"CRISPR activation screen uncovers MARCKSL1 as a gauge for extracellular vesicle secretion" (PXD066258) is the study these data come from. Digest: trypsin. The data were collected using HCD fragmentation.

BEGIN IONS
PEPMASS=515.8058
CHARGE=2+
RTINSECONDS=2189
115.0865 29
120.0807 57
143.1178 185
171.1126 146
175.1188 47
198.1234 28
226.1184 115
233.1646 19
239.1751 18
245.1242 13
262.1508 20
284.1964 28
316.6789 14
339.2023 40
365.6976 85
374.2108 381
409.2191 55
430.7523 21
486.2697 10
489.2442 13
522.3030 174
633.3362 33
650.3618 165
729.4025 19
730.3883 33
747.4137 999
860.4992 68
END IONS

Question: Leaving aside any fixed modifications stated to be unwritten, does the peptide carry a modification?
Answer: Nope.

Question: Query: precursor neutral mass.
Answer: A neutral mass of 1029.597 Da follows from (m/z − 1.00728) × 2.

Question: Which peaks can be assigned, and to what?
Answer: 175.1188 -> y1, 262.1508 -> y2, 409.2191 -> y3, 522.3030 -> y4, 650.3618 -> y5, 747.4137 -> y6, 374.2108 -> y6^2, 860.4992 -> y7, 430.7523 -> y7^2, 171.1126 -> b2, 284.1964 -> b3, 245.1242 -> y2-NH3, 633.3362 -> y5-NH3, 316.6789 -> y5-H2O^2, 729.4025 -> y6-H2O, 730.3883 -> y6-NH3, 365.6976 -> y6-NH3^2, 143.1178 -> a2, 198.1234 -> internal-PQ-CO, 226.1184 -> internal-PQ, 339.2023 -> internal-IPQ, 486.2697 -> internal-PQLF, 120.0807 -> immonium F

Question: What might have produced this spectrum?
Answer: GIIPQLFSR
Posterior probability: 99%

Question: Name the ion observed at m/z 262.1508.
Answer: The m/z 262.1508 peak is y2, meaning the last 2 residues (SR), charge 1+.

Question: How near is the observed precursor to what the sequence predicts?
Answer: Referenced to the computed m/z of 515.8058, the error is -0.1 ppm.